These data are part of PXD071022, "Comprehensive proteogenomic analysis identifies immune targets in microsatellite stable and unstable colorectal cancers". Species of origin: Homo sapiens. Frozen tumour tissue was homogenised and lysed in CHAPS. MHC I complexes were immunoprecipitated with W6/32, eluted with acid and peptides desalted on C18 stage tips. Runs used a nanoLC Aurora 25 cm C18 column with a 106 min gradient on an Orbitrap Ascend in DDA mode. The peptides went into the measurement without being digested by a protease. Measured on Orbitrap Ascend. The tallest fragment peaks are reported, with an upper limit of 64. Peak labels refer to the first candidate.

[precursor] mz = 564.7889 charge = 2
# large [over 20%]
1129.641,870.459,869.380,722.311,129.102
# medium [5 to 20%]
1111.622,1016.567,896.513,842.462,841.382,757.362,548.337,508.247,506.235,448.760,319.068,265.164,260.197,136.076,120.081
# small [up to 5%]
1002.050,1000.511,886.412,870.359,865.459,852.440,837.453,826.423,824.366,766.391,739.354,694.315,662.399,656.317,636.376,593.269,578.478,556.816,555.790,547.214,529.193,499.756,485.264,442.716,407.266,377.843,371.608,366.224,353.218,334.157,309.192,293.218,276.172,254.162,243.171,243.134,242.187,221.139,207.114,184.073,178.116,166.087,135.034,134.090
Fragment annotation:
260.197: y2
407.266: y3
506.235: b4
593.269: b5
722.311: b6
869.380: b7
242.187: y2-18
243.171: y2-17
694.315: a6
841.382: a7
120.081: immonium F
Best match: RSFDSEFKL - 95%
Modifications: none | Molecular formula: C51H77N13O16 | Calculated monoisotopic mass: 1127.5611 Da | Backbone bonds with an ion: 4 of 8 | From protein: Cytoplasmic dynein 1 heavy chain 1 (DYNC1H1, Q14204) | Protein's organism: Homo sapiens | Observed mass: 1127.563 Da